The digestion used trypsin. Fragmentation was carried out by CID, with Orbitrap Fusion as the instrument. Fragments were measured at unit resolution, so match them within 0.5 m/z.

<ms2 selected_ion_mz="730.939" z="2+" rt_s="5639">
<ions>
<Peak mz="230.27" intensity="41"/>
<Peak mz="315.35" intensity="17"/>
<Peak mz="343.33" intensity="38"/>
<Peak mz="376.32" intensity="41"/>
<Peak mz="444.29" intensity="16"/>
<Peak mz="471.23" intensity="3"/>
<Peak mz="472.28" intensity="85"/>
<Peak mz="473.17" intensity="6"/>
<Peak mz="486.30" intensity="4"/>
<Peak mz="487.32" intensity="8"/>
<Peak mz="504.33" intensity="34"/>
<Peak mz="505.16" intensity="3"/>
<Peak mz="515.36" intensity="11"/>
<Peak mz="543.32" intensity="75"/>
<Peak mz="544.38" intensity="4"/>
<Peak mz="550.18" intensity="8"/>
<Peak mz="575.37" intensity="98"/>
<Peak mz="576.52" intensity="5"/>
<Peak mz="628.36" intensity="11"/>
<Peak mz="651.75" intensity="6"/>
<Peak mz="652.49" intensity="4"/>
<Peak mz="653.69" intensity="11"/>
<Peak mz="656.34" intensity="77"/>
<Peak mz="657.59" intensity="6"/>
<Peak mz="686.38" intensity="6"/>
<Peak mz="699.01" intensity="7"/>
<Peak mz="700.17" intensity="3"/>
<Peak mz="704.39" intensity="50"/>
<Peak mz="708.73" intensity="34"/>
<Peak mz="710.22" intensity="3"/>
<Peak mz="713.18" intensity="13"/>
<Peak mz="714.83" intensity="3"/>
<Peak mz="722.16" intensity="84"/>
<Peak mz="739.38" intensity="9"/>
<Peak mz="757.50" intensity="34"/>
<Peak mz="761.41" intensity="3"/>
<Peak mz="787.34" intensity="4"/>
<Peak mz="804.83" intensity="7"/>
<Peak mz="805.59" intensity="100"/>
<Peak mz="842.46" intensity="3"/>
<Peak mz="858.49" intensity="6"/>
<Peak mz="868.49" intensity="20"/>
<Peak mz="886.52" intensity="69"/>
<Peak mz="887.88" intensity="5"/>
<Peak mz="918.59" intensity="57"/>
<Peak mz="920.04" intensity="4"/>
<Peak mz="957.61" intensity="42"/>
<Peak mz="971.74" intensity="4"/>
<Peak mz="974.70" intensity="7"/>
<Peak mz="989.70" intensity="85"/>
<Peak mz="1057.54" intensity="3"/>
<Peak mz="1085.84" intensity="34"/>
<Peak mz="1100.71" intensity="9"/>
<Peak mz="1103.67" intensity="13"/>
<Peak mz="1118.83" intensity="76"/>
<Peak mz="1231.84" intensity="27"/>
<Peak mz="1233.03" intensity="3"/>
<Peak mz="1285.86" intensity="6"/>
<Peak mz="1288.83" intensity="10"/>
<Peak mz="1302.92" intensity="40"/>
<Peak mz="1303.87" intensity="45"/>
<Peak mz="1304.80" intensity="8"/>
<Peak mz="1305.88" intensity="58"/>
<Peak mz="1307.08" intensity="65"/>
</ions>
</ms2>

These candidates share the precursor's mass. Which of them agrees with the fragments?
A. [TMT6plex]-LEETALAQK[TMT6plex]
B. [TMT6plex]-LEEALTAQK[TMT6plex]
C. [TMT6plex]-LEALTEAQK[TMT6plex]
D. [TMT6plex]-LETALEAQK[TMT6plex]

Option C: [TMT6plex]-LEALTEAQK[TMT6plex]. b and y ions matched in the spectrum: 10 for A, 10 for B, 16 for C and 13 for D.

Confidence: 99%
Assigned peaks: 315.35 = a1; 343.33 = b1; 376.32 = y1; 444.29 = a2; 472.28 = b2; 473.17 = b2 isotope; 487.32 = y2-NH3; 504.33 = y2; 505.16 = y2 isotope; 515.36 = a3; 543.32 = b3; 544.38 = b3 isotope; 575.37 = y3; 576.52 = y3 isotope; 628.36 = a4; 656.34 = b4; 686.38 = y4-H2O; 704.39 = y4; 722.16 = prec-H2O 2+; 739.38 = b5-H2O; 757.50 = b5; 805.59 = y5; 858.49 = a6; 868.49 = b6-H2O; 886.52 = b6; 918.59 = y6; 957.61 = b7; 971.74 = y7-H2O; 989.70 = y7; 1100.71 = y8-H2O; 1118.83 = y8